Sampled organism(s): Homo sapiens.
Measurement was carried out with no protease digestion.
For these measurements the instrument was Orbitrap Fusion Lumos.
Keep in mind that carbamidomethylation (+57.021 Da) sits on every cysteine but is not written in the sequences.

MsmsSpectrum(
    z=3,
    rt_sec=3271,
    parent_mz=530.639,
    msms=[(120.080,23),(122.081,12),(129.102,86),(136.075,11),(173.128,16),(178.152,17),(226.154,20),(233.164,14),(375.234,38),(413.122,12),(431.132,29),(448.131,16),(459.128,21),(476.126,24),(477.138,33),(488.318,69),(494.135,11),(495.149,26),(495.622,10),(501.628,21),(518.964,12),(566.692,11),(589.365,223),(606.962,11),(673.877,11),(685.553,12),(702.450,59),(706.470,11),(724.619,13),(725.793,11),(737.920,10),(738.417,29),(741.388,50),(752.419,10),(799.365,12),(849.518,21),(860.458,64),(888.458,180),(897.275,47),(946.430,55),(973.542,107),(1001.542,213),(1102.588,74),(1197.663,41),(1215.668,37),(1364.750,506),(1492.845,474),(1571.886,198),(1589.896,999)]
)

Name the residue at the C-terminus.
It is serine (S).

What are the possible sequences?
PKTREEFLTLIRS
Confidence in the match: 99%

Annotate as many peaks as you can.
375.234: y3
488.318: y4
589.365: y5
702.450: y6
849.518: y7
1364.750: y11
1492.845: y12
226.154: b2
741.388: b6
888.458: b7
1001.542: b8
1102.588: b9
1215.668: b10
673.877: y11-H2O++
737.920: y12-H2O++
738.417: y12-NH3++
1197.663: b10-H2O
860.458: a7
973.542: a8
1589.896: parent
120.080: immonium F

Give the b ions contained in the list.
b2, b6, b7, b8, b9 and b10.

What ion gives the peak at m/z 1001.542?
The peak at m/z 1001.542 belongs to b8, i.e. the first 8 residues (PKTREEFL), charge 1+.